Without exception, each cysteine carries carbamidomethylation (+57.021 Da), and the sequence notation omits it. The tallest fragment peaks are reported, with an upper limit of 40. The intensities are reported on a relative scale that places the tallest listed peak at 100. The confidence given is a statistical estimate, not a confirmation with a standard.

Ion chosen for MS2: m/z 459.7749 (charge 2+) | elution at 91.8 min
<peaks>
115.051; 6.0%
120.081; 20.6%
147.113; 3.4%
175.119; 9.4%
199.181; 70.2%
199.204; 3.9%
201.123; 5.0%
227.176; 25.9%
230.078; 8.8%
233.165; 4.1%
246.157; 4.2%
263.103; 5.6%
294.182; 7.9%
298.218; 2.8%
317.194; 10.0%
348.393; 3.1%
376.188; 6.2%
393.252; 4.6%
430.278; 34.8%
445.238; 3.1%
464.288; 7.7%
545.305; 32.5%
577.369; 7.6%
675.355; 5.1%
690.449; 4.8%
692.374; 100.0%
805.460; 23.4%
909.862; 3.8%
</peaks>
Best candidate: LLFDLAAR (confident)
Modified residues: none
Molecular formula: C43H71N11O11
Calculated monoisotopic mass: 917.5335 Da
Matched intensity: 81%
Cleavages seen: 7 of 7
Protein: Aminopeptidase W07G4.4 (BV898_00331, A0A1W0XFR4)
Protein positions: 473-480
Measured neutral mass: 917.535 Da
Order not shown by the fragments: none
Identified fragments: 175.119 [y1] | 246.157 [y2] | 317.194 [y3] | 430.278 [y4] | 545.305 [y5] | 692.374 [y6] | 805.460 [y7] | 227.176 [b2] | 199.181 [a2] | 263.103 [int. FD] | 376.188 [int. LFD] | 120.081 [imm F]

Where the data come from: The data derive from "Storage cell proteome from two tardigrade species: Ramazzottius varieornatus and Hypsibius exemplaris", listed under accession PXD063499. Species in the dataset: Ramazzottius varieornatus and Hypsibius exemplaris. The sample: material: storage cells; treatment: starved 48 h. The peptides come from proteins digested with trypsin. Measured on Orbitrap Exploris 480 (HCD).